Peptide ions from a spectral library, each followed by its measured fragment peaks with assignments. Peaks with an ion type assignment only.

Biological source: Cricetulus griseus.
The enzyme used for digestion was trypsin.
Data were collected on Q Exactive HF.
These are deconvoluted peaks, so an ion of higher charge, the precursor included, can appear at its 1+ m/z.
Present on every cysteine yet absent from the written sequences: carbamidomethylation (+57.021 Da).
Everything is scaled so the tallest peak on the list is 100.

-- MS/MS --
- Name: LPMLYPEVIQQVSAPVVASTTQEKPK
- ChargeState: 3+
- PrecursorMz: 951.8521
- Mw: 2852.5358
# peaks
169.133, int 16 = int(PV-28)
197.128, int 16 = int(PV)
211.144, int 8 = b2
227.102, int 8 = int(PE)
229.100, int 12 = int(PM)
242.150, int 11 = y4-18^2+
244.165, int 9 = y2
257.125, int 11 = int(QQ)
296.196, int 10 = int(PVV)
324.176, int 7 = b3-18
326.171, int 17 = int(PEV)
342.184, int 30 = b3
370.208, int 6 = int(IQQ)
439.255, int 10 = int(PEVI)
455.268, int 12 = b4
505.247, int 21 = int(PMLY)
567.316, int 10 = int(PEVIQ)
590.338, int 16 = a5
618.336, int 28 = b5
695.373, int 16 = int(PEVIQQ)
730.408, int 7 = y6
844.431, int 17 = b7
918.489, int 22 = y8
943.496, int 54 = b8
989.526, int 30 = y9
1056.579, int 34 = b9
1088.595, int 35 = y10
1184.640, int 14 = b10
1187.661, int 8 = y11
1284.716, int 100 = y12
1312.696, int 21 = b11
1355.751, int 8 = y13
1442.784, int 40 = y14
2236.221, int 9 = y21
How sure: 0.98

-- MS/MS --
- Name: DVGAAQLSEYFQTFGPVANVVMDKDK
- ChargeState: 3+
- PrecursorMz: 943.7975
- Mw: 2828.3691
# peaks
155.081, int 8 = int(GP)
169.134, int 10 = int(PV-28)
183.113, int 15 = int(LS-18)
187.108, int 86 = a2
197.128, int 11 = int(PV)
200.104, int 25 = int(AQ)
201.123, int 17 = int(LS)
215.103, int 35 = b2
217.082, int 10 = int(SE)
228.134, int 46 = int(VGA)
244.130, int 9 = a3
262.141, int 16 = y2
272.124, int 65 = b3
276.134, int 8 = int(FQ)
315.166, int 12 = a4
343.161, int 29 = b4
380.144, int 15 = int(SEY)
390.235, int 15 = y3
414.195, int 19 = b5
505.265, int 9 = y4
636.302, int 19 = y5
735.370, int 35 = y6
834.439, int 11 = y7
948.483, int 25 = y8
1019.520, int 21 = y9
1215.640, int 48 = y11
1272.660, int 100 = y12
1419.727, int 33 = y13
1520.777, int 42 = y14
How sure: 0.99

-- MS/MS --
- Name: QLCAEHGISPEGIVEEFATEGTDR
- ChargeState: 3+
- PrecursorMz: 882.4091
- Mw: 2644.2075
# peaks
175.119, int 44 = y1
185.092, int 11 = int(SP)
201.123, int 12 = int(IS)
214.156, int 12 = a2
227.102, int 19 = int(PE)
229.118, int 17 = int(VE)
242.150, int 7 = b2
259.091, int 9 = int(EE)
284.124, int 47 = int(PEG)
358.161, int 10 = int(VEE)
397.209, int 10 = int(PEGI)
431.193, int 8 = y4-17
448.214, int 61 = y4
577.259, int 26 = y5
678.306, int 76 = y6
687.828, int 11 = b13-18^2+
696.831, int 8 = b13^2+
722.295, int 12 = b6-17
731.329, int 13 = y7-18
749.342, int 82 = y7
779.314, int 17 = b7-17
796.345, int 12 = b7
878.400, int 8 = y8-18
891.413, int 10 = b8-18
892.404, int 41 = b8-17
896.412, int 93 = y8
909.427, int 28 = b8
978.446, int 15 = b9-18
979.435, int 46 = b9-17
996.455, int 29 = b9
1007.450, int 19 = y9-18
1025.453, int 65 = y9
1136.481, int 23 = y10-18
1154.495, int 100 = y10
1204.541, int 8 = b11-18
1205.534, int 13 = b11-17
1253.565, int 69 = y11
1261.558, int 37 = b12-18
1262.551, int 43 = b12-17
1279.574, int 62 = b12
1364.662, int 11 = a13
1375.634, int 34 = b13-17
1392.646, int 22 = b13
1423.664, int 10 = y13
1731.801, int 8 = b16-18
How sure: 0.99

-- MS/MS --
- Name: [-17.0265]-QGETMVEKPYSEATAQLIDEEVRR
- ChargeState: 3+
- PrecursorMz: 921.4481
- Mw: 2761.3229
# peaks
175.119, int 7 = y1
201.123, int 1 = int(VE-28)
215.647, int 1 = y3^2+
229.117, int 1 = int(VE)
298.102, int 1 = b3
371.156, int 2 = a4
381.139, int 18 = b4-18
399.150, int 24 = b4
430.287, int 1 = y3
502.195, int 2 = a5
512.179, int 16 = b5-18
530.189, int 10 = b5
559.328, int 1 = y4
629.259, int 4 = b6
671.344, int 2 = y5-17
688.372, int 19 = y5
786.375, int 3 = y6-17
803.400, int 2 = y6
899.460, int 2 = y7-17
929.972, int 1 = y16-18^2+
1400.747, int 6 = y12
1616.824, int 6 = y14
1779.886, int 4 = y15
1859.915, int 7 = y16-17
1876.934, int 100 = y16
1987.019, int 5 = y17-18
2005.030, int 32 = y17
2116.062, int 12 = y18-18
2134.071, int 36 = y18
2215.139, int 3 = y19-18
2233.140, int 20 = y19
2364.191, int 7 = y20
2465.227, int 2 = y21
How sure: 0.99

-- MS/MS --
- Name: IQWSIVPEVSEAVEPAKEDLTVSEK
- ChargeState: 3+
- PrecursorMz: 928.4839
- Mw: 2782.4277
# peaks
159.091, int 5 = imm W
201.123, int 3 = int(SI)
225.123, int 9 = b2-17
227.102, int 7 = int(PE)
242.149, int 29 = b2
256.106, int 4 = int(WS-18)
274.118, int 4 = int(WS)
315.145, int 2 = int(QW)
326.170, int 11 = int(VPE)
363.187, int 9 = y3
387.201, int 7 = y7-18^2+
428.227, int 5 = b3
462.256, int 3 = y4
486.268, int 4 = int(WSIV)
497.249, int 4 = b4-18
498.237, int 4 = b4-17
515.260, int 3 = b4
542.246, int 4 = int(PEVSE)
563.302, int 4 = y5
610.335, int 3 = b5-18
613.284, int 6 = int(PEVSEA)
676.389, int 5 = y6
791.414, int 3 = y7
866.437, int 4 = y16^2+
920.464, int 4 = y8
1048.552, int 3 = y9
1216.641, int 35 = y11
1327.675, int 5 = y12-18
1345.681, int 13 = y12
1444.747, int 7 = y13
1515.789, int 9 = y14
1731.856, int 8 = y16
1830.933, int 9 = y17
2039.014, int 6 = y19-18
2057.027, int 100 = y19
2156.096, int 26 = y20
2269.182, int 6 = y21
2356.208, int 11 = y22
2542.289, int 16 = y23
How sure: 0.99